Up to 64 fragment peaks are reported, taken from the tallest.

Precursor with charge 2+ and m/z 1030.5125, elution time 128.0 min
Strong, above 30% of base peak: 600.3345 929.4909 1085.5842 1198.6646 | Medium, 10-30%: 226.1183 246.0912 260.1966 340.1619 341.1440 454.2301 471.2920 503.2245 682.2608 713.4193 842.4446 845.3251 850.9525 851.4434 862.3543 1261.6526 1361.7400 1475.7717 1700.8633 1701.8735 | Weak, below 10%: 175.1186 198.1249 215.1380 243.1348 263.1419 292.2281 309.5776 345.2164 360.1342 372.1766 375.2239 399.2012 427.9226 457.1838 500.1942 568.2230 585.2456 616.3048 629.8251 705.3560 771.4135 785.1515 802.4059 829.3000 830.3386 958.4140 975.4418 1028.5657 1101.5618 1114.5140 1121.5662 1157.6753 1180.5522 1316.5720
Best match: GGMNPQNYLGVSELPQDIK
Est. probability: 99%
Next best: none
Error: +2.9 ppm; Matched intensity: 79%; Backbone bonds with an ion: 13 of 18; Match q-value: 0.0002; Protein's organism: Aquifex aeolicus
Peak annotations:
600.3345	y5
1085.5842	y10
929.4909	y8
1198.6646	y11
226.1183	internal-PQ
341.1440	internal-PQD
1701.8735	y15 isotope
1475.7717	y13
682.2608	b7-NH3
845.3251	b8-NH3
1361.7400	y12
1700.8633	y15
713.4193	y6
246.0912	b3
260.1966	y2
842.4446	y15-NH3^2
340.1619	internal-NPQ
503.2245	internal-PQNY
850.9525	y15^2
454.2301	internal-LPQD
862.3543	b8
360.1342	b4
616.3048	internal-PQNYL
375.2239	y3
585.2456	b6
568.2230	b6-NH3
958.4140	b9-NH3
1028.5657	y9
1114.5140	b11-NH3
975.4418	b9
215.1380	internal-EL-CO
457.1838	b5
198.1249	internal-PQ-CO
802.4059	y14^2
243.1348	internal-EL

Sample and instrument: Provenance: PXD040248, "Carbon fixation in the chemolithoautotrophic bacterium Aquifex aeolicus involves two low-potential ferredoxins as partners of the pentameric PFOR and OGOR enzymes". The sample was sourced from Aquifex aeolicus. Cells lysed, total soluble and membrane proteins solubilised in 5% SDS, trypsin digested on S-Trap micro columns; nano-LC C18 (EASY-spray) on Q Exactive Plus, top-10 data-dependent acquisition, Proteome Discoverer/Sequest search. Cleaved with trypsin. Fragmentation by HCD.